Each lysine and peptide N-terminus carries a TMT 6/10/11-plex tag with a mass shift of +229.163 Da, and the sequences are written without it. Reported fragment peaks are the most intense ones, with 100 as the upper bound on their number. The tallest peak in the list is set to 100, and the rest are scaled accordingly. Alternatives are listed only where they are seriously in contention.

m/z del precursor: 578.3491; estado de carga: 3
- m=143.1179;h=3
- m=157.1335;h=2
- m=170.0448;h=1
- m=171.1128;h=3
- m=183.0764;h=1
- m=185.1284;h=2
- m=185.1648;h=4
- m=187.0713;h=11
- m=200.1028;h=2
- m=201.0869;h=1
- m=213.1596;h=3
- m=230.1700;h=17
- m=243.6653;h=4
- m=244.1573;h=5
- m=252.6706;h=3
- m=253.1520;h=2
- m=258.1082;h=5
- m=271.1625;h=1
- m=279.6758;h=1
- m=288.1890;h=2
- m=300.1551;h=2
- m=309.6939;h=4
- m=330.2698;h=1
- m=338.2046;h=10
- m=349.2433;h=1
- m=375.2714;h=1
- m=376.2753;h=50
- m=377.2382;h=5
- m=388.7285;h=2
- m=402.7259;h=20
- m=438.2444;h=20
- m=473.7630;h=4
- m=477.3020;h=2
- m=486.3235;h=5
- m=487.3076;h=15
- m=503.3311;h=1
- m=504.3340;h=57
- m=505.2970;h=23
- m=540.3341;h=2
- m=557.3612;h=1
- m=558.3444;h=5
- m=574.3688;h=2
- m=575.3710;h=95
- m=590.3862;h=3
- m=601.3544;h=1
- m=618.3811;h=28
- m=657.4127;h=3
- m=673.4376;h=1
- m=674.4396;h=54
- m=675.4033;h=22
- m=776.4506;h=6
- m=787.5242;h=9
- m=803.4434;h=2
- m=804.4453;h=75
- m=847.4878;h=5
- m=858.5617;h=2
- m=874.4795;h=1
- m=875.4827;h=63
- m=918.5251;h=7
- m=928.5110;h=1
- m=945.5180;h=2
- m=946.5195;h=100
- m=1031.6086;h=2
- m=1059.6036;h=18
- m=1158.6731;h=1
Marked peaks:
* 946.5195 = b7+
* 575.3710 = y3+
* 804.4453 = b5+
* 875.4827 = b6+
* 504.3340 = y2+
* 674.4396 = y4+
* 376.2753 = y1+
* 618.3811 = b3+
* 505.2970 = b2+
* 675.4033 = b4+
* 1059.6036 = b8+
* 230.1700 = tag ion
* 487.3076 = y2-NH3+
* 187.0713 = internal GE
* 787.5242 = y5+
* 918.5251 = a7+
* 776.4506 = a5+
* 377.2382 = b1+
* 244.1573 = y2-NH3++
* 847.4878 = a6+
* 258.1082 = internal GEA
* 486.3235 = y2-H2O+
* 185.1648 = internal IV-CO
* 171.1128 = internal LG
* 657.4127 = y4-NH3+
* 143.1179 = internal LG-CO
* 252.6706 = y2++
* 590.3862 = a3+
* 213.1596 = internal IV
* 300.1551 = internal LGE
* 858.5617 = y6+
* 288.1890 = y3++
* 1031.6086 = a8+
* 200.1028 = internal AQ
* 157.1335 = internal AI-CO
* 185.1284 = internal AI
* 477.3020 = a2+
* 201.0869 = internal EA
* 279.6758 = y3-NH3++
* 601.3544 = b3-NH3+
* 183.0764 = internal EA-H2O
* 928.5110 = b7-H2O+
* 1158.6731 = b9+
* 349.2433 = a1+
* 557.3612 = y3-H2O+
Peptide: FQLGEAAIVAQK
How sure: 0.99
Chemical formula: C74[13C]8H135N17[15N]2O21 | Monoisotopic mass: 1732.0289 Da | Matched intensity: 89% | Precursor neutral mass: 1732.025 Da

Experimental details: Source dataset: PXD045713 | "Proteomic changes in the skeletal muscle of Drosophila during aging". The sample was sourced from Drosophila melanogaster. Experimental condition: run type: fraction series; strain: w1118; material: thorax (skeletal muscle), male; mixed conditions: age 1 week and 8 weeks; fraction: 3. enzyme=trypsin. MS/MS on Orbitrap Fusion, fragmentation by HCD.